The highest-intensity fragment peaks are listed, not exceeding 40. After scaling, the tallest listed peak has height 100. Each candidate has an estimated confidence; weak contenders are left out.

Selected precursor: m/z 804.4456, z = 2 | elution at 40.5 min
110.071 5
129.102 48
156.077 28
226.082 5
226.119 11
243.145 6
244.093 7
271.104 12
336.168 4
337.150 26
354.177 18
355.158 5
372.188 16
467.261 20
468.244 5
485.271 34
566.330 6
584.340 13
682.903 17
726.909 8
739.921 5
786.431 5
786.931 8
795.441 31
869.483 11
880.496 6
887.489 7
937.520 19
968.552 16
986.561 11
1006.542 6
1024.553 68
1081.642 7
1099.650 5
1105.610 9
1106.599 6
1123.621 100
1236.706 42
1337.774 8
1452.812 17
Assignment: ENKIVSGNLRILDH
Posterior probability: 99%
Close rivals: -
Mods: none | Molecular formula: C69H118N22O22 | Monoisotopic mass: 1606.8791 Da | Precursor mass error: -1.5 ppm | Matched intensity: 76% | Bonds covered: 9 of 13 | Protein match: UTP--glucose-1-phosphate uridylyltransferase (UGP2, Q16851) | Residues: 495-508 | Taxon: Homo sapiens | Observed mass: 1606.877 Da
Marked peaks: 110.071: imm(H) | 156.077: y1 | 226.082: b2-H2O | 243.145: internal NK | 244.093: b2 | 271.104: y2 | 354.177: b3-H2O | 355.158: b3-NH3 | 372.188: b3 | 467.261: b4-H2O | 468.244: b4-NH3 | 485.271: b4 | 566.330: b5-H2O | 584.340: b5 | 682.903: y12^2 | 726.909: b13^2 | 739.921: y13^2 | 795.441: prec-H2O^2 | 880.496: y7 | 937.520: y8 | 1006.542: y9-H2O | 1024.553: y9 | 1105.610: y10-H2O | 1106.599: y10-NH3 | 1123.621: y10 | 1236.706: y11 | 1452.812: b13

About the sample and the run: The material is from Homo sapiens. The peptide ions were fragmented by HCD.